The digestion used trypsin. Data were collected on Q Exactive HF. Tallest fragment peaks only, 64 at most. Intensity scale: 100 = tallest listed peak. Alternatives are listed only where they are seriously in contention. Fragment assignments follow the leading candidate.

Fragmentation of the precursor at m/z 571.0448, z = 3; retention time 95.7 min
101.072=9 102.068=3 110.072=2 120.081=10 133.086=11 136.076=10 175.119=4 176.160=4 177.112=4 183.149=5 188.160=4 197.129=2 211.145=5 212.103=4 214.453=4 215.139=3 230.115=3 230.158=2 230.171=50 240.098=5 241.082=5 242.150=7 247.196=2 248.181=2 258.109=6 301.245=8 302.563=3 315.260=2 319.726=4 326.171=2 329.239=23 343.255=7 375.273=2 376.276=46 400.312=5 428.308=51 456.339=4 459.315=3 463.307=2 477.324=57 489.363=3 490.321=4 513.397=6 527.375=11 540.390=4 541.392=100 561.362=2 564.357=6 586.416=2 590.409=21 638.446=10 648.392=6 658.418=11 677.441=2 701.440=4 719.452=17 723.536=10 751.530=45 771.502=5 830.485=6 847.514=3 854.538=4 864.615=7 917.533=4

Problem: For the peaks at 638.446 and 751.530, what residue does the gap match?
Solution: The residue matching the gap of 113.084 is leucine or isoleucine (L/I), residue mass 113.084.

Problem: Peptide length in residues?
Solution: Residues: 11.

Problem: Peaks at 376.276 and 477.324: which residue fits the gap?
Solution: It works out to 101.048, which fits threonine (T) (residue mass 101.048).

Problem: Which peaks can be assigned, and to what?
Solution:
y1: 376.28
y2: 477.32
y3: 590.41
y4: 719.45
y5: 847.51
b1: 329.24
b2: 428.31
b3: 541.39
b4: 638.45
b5: 751.53
b6: 864.62
y2-18: 459.32
y2-18^2: 230.16
y4-18: 701.44
y5-17: 830.49
a1: 301.25
a2: 400.31
a3: 513.40
a5: 723.54
internal IP-28: 183.15
internal LT-18: 197.13
internal IP: 211.15
internal LT: 215.14
internal QE-28: 230.12
internal QE-18: 240.10
internal LQ: 242.15
internal QE: 258.11
imm. Q: 101.07
cleaved tag: 230.17

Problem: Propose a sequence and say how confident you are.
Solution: [+229.1629]-VVIPLLQELTK[+229.1629], confident, 99%

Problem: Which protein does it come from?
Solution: WD repeat-containing protein 43 (Wdr43, Q6ZQL4), residues 499 to 509.

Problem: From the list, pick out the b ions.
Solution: b1, b2, b3, b4, b5 and b6.

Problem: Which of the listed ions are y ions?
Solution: y1, y2, y3, y4 and y5.

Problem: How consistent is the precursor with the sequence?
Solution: Calc. m/z 571.0426, error +3.8 ppm.